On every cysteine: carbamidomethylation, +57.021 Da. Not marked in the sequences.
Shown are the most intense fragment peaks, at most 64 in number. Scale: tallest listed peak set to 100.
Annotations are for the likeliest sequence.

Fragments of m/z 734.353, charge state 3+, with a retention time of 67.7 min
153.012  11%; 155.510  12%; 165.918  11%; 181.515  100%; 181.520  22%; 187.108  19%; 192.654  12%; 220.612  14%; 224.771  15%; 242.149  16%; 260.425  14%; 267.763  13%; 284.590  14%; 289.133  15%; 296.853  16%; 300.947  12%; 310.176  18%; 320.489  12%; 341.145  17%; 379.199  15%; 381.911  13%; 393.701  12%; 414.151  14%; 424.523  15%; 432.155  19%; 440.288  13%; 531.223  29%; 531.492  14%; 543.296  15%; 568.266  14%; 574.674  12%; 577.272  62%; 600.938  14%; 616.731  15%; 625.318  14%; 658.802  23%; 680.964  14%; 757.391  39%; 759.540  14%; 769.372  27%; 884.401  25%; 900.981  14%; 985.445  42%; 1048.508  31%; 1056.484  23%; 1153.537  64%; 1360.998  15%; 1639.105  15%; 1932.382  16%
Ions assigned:
a2	187.108
internal LQ	242.149
y2	310.176
b4	432.155
b5	531.223
y11-H2O^2	568.266
y11^2	577.272
y5	625.318
y12^2	658.802
b7	757.391
y7	769.372
y8	884.401
y9	985.445
b9	1048.508
y10	1056.484
y11	1153.537
Leading candidate: DVCGVLLQYPATDGSISDYK [0.99]
Molecular formula: C96H149N23O34S; Calculated mass: 2200.0358 Da; Intensity explained: 46%; Cleavages seen: 11 of 19; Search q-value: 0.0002; Protein match: Glycine cleavage system P protein (CHLRE_12g534800v5, A8IVM9); Position in protein: 279-298; Neutral mass: 2200.037 Da; Residues the ladder does not order: D1-G4, G14-S15, I16-D18, Y19-K20

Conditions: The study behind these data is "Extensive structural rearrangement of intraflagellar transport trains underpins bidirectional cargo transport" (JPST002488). Sample: Chlamydomonas reinhardtii. The sample: strain: CC-4422 (dhc1b-3, mt+); genotype: dhc1b-3 temperature-sensitive dynein-2 heavy chain mutant; material: cilia; treatment: 34 °C for 10 hours, in situ DSSO cross-linking; medium: Tris-acetate-phosphate (TAP); extract: DSSO cross-linked peptides, size exclusion chromatography fraction; fraction: SEC C4. Cleavage enzyme: trypsin. Source instrument: Orbitrap Eclipse.